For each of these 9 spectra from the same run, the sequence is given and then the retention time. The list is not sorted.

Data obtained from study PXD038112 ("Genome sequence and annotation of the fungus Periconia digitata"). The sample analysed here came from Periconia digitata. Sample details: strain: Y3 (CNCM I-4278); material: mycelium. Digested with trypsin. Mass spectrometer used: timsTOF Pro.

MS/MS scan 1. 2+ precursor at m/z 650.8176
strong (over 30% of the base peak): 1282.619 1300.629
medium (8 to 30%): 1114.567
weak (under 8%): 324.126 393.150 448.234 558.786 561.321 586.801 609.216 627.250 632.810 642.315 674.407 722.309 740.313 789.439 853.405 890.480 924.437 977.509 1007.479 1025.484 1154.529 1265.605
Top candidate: EGHSTDLLATEK
Reliability: 99%
Ion assignments: p (1300.629); y(10) (1114.567); y(9) (977.509); p-NH3(2+) (642.315); b(9) (924.437); y(8) (890.480); y(6) (674.407); y(7) (789.439); b(8) (853.405); y(4) (448.234); b(10)-H2O (1007.479); b(11) (1154.529); b(7)-H2O (722.309); b(7) (740.313); y(5) (561.321); b(6)-H2O (609.216); b(10) (1025.484); b(3) (324.126); b(4)-H2O (393.150)
Recorded at 12.2 min

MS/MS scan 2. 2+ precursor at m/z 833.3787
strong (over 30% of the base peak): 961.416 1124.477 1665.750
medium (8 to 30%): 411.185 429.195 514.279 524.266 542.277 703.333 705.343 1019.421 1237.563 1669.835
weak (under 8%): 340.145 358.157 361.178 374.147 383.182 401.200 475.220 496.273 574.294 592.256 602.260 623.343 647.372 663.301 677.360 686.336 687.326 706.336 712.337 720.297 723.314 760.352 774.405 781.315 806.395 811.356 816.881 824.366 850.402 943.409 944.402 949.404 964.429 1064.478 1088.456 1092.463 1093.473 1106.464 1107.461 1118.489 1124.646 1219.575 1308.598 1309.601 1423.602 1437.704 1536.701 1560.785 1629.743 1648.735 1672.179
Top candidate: ELDAIYEEEVNGER
Reliability: 99%
Ion assignments: y(9) (1124.477); p (1665.750); y(8) (961.416); b(4) (429.195); b(5) (542.277); y(10) (1237.563); y(6) (703.333); b(5)-H2O (524.266); b(4)-H2O (411.185); b(6) (705.343); y(9)-NH3 (1107.461); y(4) (475.220); y(5) (574.294); b(3) (358.157); b(3)-H2O (340.145); b(6)-H2O (687.326); y(9)-H2O (1106.464); y(11) 13C (1309.601); y(8)-NH3 (944.402); y(11) (1308.598); y(8)-H2O (943.409); a(4) (401.200); y(13)-NH3(2+) (760.352); y(3) (361.178); y(13) (1536.701); p-H2O(2+) (824.366); b(9) (1092.463)
Recorded at 28.3 min

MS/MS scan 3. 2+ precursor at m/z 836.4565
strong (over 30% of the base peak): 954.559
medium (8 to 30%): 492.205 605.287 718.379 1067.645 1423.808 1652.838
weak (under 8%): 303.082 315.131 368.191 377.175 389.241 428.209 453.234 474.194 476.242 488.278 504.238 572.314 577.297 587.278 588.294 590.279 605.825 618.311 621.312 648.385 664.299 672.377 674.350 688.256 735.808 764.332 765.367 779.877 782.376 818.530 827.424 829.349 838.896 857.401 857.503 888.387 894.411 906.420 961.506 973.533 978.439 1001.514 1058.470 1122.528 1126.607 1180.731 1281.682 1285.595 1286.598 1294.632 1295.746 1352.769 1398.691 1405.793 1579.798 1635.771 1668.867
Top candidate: TFQDILPGQAVILEK
Reliability: 99%
Ion assignments: y(9) (954.559); b(6) (718.379); y(10) (1067.645); b(5) (605.287); b(4) (492.205); y(13) (1423.808); a(5) (577.297); y(13)-H2O (1405.793); b(3) (377.175); y(12) (1295.746); b(4)-H2O (474.194); b(5)-H2O (587.278); y(11) (1180.731); y(8) (857.503); y(12)(2+) (648.385); y(3) (389.241)
Probable co-eluting peptide: GGGTLYDLEFLQDDK, 2+, precursor 835.90. Ions: y(5) (618.311); y(7) (894.411); b(9) (906.420); y(9) (1122.528); y(10) (1285.595); b(12) (1294.632)
Recorded at 36.1 min

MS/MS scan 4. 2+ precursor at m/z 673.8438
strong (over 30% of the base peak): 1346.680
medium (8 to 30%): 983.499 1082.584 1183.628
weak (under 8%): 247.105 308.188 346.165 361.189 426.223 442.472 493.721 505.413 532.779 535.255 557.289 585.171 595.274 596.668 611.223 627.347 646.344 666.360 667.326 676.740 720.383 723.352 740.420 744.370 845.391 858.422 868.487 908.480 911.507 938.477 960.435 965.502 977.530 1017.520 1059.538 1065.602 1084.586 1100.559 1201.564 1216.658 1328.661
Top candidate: YTVDQIHELTK
Reliability: 99%
Ion assignments: y(9) (1082.584); y(8) (983.499); y(10) (1183.628); y(6) (740.420); y(5) (627.347); y(7) (868.487); b(2)-H2O (247.105); y(8)-H2O (965.502)
Recorded at 19.7 min

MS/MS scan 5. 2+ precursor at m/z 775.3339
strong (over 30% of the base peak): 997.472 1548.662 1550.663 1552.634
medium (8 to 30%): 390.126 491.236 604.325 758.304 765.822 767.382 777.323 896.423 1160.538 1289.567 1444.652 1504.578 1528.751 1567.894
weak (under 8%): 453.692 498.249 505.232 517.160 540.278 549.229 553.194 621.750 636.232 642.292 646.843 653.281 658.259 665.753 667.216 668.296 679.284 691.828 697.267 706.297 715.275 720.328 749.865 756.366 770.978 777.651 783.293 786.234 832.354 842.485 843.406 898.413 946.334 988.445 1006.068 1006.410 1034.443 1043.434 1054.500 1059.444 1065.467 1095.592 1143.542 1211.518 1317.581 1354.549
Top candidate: MEEYTEYIGVC[Carbamidomethyl]R
Reliability: 99%
Ion assignments: y(8) (997.472); y(6) (767.382); y(9) (1160.538); y(10) (1289.567); y(5) (604.325); y(4) (491.236); y(7) (896.423); b(3) (390.126); b(6) (783.293); b(4) (553.194); b(8) (1059.444); b(5)-H2O (636.232); b(7) (946.334)
Recorded at 28.0 min

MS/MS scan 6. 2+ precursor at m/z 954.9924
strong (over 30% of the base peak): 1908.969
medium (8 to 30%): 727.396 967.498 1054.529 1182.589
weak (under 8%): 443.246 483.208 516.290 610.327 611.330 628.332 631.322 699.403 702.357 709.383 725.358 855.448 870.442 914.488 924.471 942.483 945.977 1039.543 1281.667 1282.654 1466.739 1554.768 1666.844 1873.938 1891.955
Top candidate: ELLSGQVQSPPAADPLMR
Reliability: 99%
Ion assignments: p (1908.969); y(9) (967.498); b(7) (727.396); y(10) (1054.529); y(11) (1182.589); b(9) (942.483); y(4) (516.290); b(8) (855.448); y(16) (1666.844); b(6) (628.332); b(9)-H2O (924.471); y(14)-NH3(2+) (725.358); y(8) (870.442); a(9) (914.488); y(5) (631.322); y(6) (702.357); p-H2O(2+) (945.977); a(7) (699.403); y(12) (1281.667); y(14) (1466.739); b(4) (443.246); b(7)-H2O (709.383); b(10) (1039.543); b(6)-H2O (610.327)
Recorded at 31.7 min

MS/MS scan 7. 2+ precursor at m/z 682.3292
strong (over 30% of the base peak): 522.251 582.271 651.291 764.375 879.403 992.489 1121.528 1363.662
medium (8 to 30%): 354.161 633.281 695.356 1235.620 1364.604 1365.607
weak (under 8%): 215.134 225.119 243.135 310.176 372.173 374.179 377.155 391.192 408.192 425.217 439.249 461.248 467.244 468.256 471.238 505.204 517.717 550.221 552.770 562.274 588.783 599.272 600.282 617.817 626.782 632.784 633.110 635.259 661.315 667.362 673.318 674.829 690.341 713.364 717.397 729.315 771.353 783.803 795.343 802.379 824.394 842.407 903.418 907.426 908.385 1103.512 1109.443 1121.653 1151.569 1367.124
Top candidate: EIELDIEPDYK
Reliability: 99%
Ion assignments: y(7) (879.403); y(9) (1121.528); y(8) (992.489); y(4) (522.251); y(5) (651.291); y(6) (764.375); b(5)-H2O (582.271); b(6)-H2O (695.356); y(5)-H2O (633.281); b(3)-H2O (354.161); b(4)-H2O (467.244); y(9)-H2O (1103.512); b(3) (372.173); b(7)-H2O (824.394); y(2) (310.176); internal IELD (471.238); b(5) (600.282); p-H2O(2+) (673.318); b(7) (842.407); y(6)-NH3(2+) (374.179); a(2) (215.134); b(2) (243.135); b(2)-H2O (225.119); b(6) (713.364)
Recorded at 31.1 min

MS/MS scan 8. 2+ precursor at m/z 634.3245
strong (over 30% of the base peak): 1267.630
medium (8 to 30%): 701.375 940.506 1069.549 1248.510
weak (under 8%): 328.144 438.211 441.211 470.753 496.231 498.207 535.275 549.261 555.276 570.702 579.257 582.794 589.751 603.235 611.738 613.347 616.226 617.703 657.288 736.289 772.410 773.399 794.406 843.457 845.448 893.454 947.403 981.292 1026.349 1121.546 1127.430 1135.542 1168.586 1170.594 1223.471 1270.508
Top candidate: PTEPAAPTQEVK
Reliability: 99%
Ion assignments: y(9) (940.506); y(6) (701.375); y(10) (1069.549); y(7) (772.410); y(8) (843.457); y(10)(2+) (535.275); b(3) (328.144); b(5) (496.231); b(6)-H2O (549.261); b(11) (1121.546); y(11) (1170.594); internal PTQEV (555.276); b(9) (893.454); y(9)(2+) (470.753)
Recorded at 11.9 min

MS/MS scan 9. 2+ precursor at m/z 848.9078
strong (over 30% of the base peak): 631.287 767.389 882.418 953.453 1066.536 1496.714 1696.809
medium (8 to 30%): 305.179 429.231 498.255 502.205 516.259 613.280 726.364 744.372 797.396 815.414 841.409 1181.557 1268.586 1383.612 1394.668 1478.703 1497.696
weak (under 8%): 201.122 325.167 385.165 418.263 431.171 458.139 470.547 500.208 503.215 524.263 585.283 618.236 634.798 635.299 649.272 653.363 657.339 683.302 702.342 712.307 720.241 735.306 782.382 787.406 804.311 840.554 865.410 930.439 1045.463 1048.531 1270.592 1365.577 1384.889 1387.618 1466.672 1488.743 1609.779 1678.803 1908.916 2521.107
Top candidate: SLLDSDLADDAYLSAK
Reliability: 99%
Ion assignments: y(9) (953.453); y(8) (882.418); p (1696.809); y(14) (1496.714); y(7) (767.389); y(10) (1066.536); b(6) (631.287); y(13) (1383.612); y(11) (1181.557); b(7) (744.372); y(12) (1268.586); y(14)-H2O (1478.703); y(3) (305.179); b(7)-H2O (726.364); b(6)-H2O (613.280); b(4) (429.231); b(8) (815.414); b(5)-H2O (498.255); b(5) (516.259); b(8)-H2O (797.396); y(4) (418.263); internal LDSD (431.171); y(15) (1609.779); b(10) (1045.463); b(9) (930.439); y(13)-H2O(2+) (683.302); y(12)(2+) (634.798); y(10)-H2O (1048.531); b(2) (201.122)
Recorded at 34.8 min